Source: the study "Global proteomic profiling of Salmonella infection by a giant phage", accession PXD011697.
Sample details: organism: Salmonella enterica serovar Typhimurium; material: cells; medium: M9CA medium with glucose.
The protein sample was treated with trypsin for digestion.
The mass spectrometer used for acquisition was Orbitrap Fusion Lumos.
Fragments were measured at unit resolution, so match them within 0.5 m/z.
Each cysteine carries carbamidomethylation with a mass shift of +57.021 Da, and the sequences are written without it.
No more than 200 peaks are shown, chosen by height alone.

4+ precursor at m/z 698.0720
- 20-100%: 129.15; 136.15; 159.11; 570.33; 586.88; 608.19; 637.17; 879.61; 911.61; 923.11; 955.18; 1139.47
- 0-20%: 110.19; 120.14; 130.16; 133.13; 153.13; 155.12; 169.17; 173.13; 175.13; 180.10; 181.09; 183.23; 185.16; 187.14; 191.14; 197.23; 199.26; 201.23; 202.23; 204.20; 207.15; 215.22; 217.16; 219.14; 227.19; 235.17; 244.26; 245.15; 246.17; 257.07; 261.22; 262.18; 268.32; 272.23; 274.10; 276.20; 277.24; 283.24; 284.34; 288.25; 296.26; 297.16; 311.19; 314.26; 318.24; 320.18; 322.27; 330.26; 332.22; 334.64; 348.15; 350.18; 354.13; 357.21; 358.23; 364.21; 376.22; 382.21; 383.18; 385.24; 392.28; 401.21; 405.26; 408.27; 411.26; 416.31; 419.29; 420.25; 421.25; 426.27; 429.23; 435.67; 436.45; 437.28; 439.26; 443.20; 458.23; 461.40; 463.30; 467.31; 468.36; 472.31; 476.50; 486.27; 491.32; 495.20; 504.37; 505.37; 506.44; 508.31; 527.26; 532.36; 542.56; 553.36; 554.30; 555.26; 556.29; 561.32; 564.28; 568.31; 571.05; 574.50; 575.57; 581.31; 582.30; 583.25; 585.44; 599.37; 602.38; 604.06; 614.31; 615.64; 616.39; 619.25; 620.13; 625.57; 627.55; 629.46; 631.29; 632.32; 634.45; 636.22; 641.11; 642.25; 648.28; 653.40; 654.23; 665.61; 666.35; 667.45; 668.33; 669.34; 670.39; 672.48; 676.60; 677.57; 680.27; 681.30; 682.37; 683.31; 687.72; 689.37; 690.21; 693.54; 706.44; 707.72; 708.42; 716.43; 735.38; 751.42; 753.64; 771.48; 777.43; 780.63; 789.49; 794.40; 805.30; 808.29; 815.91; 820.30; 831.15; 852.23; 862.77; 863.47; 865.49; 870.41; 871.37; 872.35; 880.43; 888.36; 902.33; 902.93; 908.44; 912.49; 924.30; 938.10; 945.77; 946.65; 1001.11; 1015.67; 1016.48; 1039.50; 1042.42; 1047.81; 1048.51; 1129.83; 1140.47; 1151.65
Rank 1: LSIM(ox)AYWSPM(ox)YFKPGDSDDHQLR (99%)
Modifications: oxidation on M4 and oxidation on M10
Formula: C125H181N31O38S2
Matched intensity: 33%
Measured neutral mass: 2788.259 Da
Stretches of unproven order: L1-S2, M4-A5, Y6-W7, Y11-F12, G15-D16, S17-D18
Annotation: 110.19: imm H, 120.14: imm F, 136.15: imm Y, 159.11: imm W, 173.13: a2, 175.13: y1, 201.23: b2, 277.24: y4++, 288.25: y2, 296.26: b3-H2O, 314.26: b3, 416.31: y3, 532.36: b5, 553.36: y4, 554.30: y4 M+1, 608.19: y15+++, 634.45: y11++, 637.17: y16+++, 668.33: y5, 669.34: y5 M+1, 789.49: y13++, 862.77: y14++, 870.41: y7, 871.37: y7 M+1, 911.61: y15++, 955.18: y16++, 1042.42: y9, 1139.47: y10, 1140.47: y10 M+1